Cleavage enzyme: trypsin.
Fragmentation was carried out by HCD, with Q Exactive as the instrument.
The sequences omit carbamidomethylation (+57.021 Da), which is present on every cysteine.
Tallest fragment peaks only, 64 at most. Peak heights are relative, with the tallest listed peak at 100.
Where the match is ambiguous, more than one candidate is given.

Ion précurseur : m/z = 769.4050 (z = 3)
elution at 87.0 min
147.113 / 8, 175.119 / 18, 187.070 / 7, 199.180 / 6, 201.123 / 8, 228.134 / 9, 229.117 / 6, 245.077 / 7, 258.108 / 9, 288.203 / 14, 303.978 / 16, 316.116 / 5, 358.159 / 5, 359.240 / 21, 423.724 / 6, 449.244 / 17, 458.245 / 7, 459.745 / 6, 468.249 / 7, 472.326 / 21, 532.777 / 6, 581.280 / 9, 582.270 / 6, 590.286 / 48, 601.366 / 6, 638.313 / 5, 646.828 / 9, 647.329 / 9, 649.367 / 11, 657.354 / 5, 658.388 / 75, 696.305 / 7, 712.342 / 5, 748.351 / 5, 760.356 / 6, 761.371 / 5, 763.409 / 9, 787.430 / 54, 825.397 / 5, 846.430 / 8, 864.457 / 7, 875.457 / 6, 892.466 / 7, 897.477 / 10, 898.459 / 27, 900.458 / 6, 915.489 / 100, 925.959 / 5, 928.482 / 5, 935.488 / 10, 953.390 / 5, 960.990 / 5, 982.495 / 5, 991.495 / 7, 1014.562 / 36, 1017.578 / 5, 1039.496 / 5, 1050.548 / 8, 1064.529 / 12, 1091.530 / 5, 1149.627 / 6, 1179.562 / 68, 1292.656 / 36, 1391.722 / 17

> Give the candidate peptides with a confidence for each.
{"LIEHGVNTAEDLVQEGELAIR": 0.99}

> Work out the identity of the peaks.
y1 = 175.119 | internal EG = 187.070 | a2 = 199.180 | internal DL-CO = 201.123 | internal VQ = 228.134 | internal DL = 229.117 | internal ED = 245.077 | internal QE = 258.108 | y2 = 288.203 | internal AED = 316.116 | internal EDL = 358.159 | y3 = 359.240 | b8-H2O 2+ = 423.724 | y8-H2O 2+ = 449.244 | y8 2+ = 458.245 | b9 2+ = 468.249 | y4 = 472.326 | b10 2+ = 532.777 | b11-H2O 2+ = 581.280 | b11 2+ = 590.286 | y5 = 601.366 | b12-NH3 2+ = 638.313 | b12 2+ = 646.828 | b12 2+ M+1 = 647.329 | b6 = 649.367 | y6 = 658.388 | b7 = 763.409 | y7 = 787.430 | b8 = 864.457 | y8-H2O = 897.477 | y8-NH3 = 898.459 | y8 = 915.489 | b9 = 935.488 | y9 = 1014.562 | b10 = 1064.529 | b11 = 1179.562 | b12 = 1292.656 | b13 = 1391.722

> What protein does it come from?
Cytokine receptor-like factor 3 (CRLF3, E1BCF2), residues 108 to 128.

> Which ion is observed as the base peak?
m/z 915.489 corresponds to y8, i.e. the last 8 residues (QEGELAIR), charge 1+.

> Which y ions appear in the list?
y1, y2, y3, y4, y5, y6, y7, y8 and y9.

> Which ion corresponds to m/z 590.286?
The signal at m/z 590.286 corresponds to b11 2+, namely the first 11 residues (LIEHGVNTAED), charge 2+.